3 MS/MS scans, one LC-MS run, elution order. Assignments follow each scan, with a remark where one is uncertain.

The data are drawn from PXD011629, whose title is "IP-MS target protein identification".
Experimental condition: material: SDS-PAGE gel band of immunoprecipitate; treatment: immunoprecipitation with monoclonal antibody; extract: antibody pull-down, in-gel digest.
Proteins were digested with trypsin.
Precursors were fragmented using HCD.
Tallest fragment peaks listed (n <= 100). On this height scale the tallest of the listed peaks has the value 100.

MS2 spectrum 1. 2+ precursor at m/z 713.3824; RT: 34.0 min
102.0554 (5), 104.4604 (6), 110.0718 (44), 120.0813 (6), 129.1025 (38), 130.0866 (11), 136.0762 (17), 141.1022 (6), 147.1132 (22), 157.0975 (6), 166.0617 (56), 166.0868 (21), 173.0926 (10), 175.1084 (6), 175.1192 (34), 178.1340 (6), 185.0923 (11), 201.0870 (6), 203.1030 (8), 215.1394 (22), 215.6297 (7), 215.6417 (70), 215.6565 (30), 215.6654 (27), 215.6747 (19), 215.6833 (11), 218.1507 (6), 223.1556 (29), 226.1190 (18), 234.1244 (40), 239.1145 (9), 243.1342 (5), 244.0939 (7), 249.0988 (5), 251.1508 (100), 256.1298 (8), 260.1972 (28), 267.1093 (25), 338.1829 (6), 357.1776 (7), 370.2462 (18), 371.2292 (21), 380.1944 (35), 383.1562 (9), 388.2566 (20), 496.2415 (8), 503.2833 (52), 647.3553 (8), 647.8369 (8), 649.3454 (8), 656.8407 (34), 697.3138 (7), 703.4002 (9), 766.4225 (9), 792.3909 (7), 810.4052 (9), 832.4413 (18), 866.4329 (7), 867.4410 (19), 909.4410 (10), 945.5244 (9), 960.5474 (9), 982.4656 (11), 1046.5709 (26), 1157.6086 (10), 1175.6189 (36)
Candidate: IHETIESIN(deam)QLK (99%)
Theoretical neutral mass: 1424.7511 Da
Neutral mass: 1424.750 Da
Order not shown by the fragments: none
Fragment ions: 102.06: imm(E), 110.07: imm(H), 129.10: y1-H2O, 130.09: y1-NH3, 147.11: y1, 215.14: internal-TI, 223.16: a2, 239.11: internal-HE-CO, 243.13: internal-IE, 244.09: internal-N(deam)Q, 249.10: internal-HE-H2O, 251.15: b2, 260.20: y2, 267.11: internal-HE, 357.18: internal-IN(deam)Q, 370.25: y3-H2O, 371.23: y3-NH3, 380.19: b3, 388.26: y3, 503.28: y4, 647.84: y11-H2O 2+, 656.84: y11 2+, 703.40: y6, 792.39: b7-H2O, 810.41: b7, 832.44: y7, 945.52: y8, 1046.57: y9, 1157.61: y10-H2O, 1175.62: y10

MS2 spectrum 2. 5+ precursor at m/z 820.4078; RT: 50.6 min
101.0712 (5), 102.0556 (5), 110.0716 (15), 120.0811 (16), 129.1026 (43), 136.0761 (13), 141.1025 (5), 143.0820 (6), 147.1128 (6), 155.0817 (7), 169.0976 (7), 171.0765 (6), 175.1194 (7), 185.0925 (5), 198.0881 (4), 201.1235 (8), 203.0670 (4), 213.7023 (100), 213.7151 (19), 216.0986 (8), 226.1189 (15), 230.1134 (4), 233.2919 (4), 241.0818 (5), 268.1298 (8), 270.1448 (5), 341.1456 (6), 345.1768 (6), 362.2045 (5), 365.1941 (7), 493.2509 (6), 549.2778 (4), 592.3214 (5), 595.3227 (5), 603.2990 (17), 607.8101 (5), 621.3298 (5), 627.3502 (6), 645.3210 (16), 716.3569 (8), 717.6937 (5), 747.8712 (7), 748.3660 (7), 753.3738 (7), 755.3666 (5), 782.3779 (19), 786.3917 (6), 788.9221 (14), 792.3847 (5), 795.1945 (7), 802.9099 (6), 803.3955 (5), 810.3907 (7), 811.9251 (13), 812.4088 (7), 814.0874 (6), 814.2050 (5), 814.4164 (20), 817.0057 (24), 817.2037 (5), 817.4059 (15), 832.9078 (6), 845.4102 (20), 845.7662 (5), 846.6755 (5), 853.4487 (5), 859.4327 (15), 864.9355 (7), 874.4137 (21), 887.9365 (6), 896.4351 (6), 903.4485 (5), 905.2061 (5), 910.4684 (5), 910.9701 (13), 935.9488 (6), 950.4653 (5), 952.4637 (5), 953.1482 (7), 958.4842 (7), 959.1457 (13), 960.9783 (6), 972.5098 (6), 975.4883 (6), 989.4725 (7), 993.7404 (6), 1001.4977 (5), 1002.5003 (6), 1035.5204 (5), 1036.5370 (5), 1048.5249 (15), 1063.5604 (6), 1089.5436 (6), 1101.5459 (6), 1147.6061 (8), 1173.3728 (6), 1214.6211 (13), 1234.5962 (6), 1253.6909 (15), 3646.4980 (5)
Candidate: KSEHLSVRPQTALEENETQKEVPQDQHLEAPADQSK at M+1 (50%); KSEHLSVRPQTALEEN(deam)ETQKEVPQDQHLEAPADQSK (40%)
Deamidation and a 13C precursor both add about 1 Da.
Taxon: Homo sapiens
Neutral mass: 4097.003 Da (M+1 peak)
Fragment ions for the leading candidate: 101.07: imm(Q), 102.06: imm(E), 110.07: imm(H), 129.10: y1-H2O, 147.11: y1, 230.11: y4-H2O 2+, 345.18: b3, 362.20: y3, 595.32: b5, 603.30: y11-H2O 2+, 645.32: y6, 716.36: y7, 782.38: y14 2+, 788.92: b14 2+, 812.41: b21 3+, 853.45: b15 2+, 896.44: y16 2+, 910.47: b16 2+, 910.97: b16 2+ 13C, 958.48: y9, 1001.50: b26 3+, 1089.54: b19 2+

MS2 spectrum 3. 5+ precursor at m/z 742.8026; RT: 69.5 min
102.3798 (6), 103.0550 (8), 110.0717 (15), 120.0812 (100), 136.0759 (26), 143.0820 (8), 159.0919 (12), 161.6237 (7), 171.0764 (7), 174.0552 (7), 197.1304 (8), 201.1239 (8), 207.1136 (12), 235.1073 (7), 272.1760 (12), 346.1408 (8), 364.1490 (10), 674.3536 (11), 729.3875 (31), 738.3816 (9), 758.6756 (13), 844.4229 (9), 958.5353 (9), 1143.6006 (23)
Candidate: FSEIPM(ox)KLAGLLQHPDPIVINHVISVDPNDQKK at M+1 (55%)
Neutral mass: 3708.977 Da (M+1 peak)
Fragment ions: 110.07: imm(H), 120.08: imm(F), 201.12: internal-IS, 207.11: a2, 235.11: b2, 346.14: b3-H2O, 364.15: b3, 729.39: y6, 738.38: y13-H2O 2+, 844.42: y7, 958.54: y17 2+, 1143.60: y10